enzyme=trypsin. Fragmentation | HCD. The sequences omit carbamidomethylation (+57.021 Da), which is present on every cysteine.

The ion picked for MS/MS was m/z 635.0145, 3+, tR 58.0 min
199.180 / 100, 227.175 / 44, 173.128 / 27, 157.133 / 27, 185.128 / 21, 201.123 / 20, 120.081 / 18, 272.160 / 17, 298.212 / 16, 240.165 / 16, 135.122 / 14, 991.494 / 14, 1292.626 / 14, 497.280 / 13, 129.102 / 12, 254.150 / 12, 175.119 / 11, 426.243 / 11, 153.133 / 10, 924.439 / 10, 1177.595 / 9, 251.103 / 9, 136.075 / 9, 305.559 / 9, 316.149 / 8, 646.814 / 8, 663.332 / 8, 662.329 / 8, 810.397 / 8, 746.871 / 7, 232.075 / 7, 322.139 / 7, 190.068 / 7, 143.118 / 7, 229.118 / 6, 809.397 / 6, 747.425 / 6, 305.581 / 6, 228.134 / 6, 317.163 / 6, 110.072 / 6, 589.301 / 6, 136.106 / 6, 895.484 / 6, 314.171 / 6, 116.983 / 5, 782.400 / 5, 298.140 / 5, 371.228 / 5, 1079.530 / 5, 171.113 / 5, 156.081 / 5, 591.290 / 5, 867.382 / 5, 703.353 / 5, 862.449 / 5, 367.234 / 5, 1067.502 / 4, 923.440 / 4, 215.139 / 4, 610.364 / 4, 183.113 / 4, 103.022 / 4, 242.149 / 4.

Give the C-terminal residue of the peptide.
Residue: lysine (K).

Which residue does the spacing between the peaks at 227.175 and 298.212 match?
The observed gap, 71.037, agrees with the residue mass of alanine (A), 71.037.

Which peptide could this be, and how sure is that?
LIALSIDSVEDHLAWSK[Label:13C(6)] [near certain]

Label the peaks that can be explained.
Imm-H: 110.072
y1-H2O+: 135.122
y1-NH3+: 136.106
y1+: 153.133
IA-CO internal: 157.133
LS-CO internal: 173.128
LS-H2O internal: 183.113
IA internal: 185.128
a2+: 199.180
LS internal: 201.123
b2+: 227.175
ID internal: 229.118
y2+: 240.165
ALS-H2O internal: 254.150
ALS internal: 272.160
SID-H2O internal: 298.140
b3+: 298.212
SID internal: 316.149
y3+: 426.243
y4+: 497.280
y10++: 589.301
y5+: 610.364
y11++: 646.814
y12++: 703.353
y13++: 746.871
y6+: 747.425
y7+: 862.449
y8+: 991.494
y10+: 1177.595
y11+: 1292.626

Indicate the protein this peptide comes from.
Peroxiredoxin-6 (Prdx6, O08709), residues 68 to 84.